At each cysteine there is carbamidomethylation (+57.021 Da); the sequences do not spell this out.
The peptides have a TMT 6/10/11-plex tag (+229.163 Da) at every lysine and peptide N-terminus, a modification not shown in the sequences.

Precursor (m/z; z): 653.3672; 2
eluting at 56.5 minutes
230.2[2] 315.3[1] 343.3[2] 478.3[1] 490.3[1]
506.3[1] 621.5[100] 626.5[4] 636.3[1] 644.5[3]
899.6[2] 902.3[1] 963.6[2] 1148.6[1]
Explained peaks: y_3 at 490.3, y_6 at 963.6, b_1 at 343.3, b_2 at 506.3, a_1 at 315.3, a_2 at 478.3, precursor-H2O^2 at 644.5
Matches: {"IYM[+15.9949]YGGK": "90%"}
Mods: oxidation on M3 | Chemical formula: C55[13C]8H98N10[15N]2O15S | Error: -0.5 ppm | Bonds covered: 3 of 6 | Protein: Attractin (ATRN, O75882) | Protein positions: 404-410 | Precursor neutral mass: 1304.720 Da | Residues the ladder does not order: M3-Y4, G5-K7

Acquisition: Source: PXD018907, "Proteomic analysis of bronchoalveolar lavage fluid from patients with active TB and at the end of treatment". Organism of origin: Homo sapiens. Sample details: material: bronchoalveolar lavage fluid supernatant; mixed groups: active TB pretreatment and end of treatment in one TMT set; extract: albumin and IgG depleted, C18 StageTip fractionated peptides; fraction: fraction 8. The protein sample was treated with trypsin for digestion. Spectra from Orbitrap Fusion Lumos, fragmentation method CID. Fragment masses are of low resolution, good to about 0.5 m/z.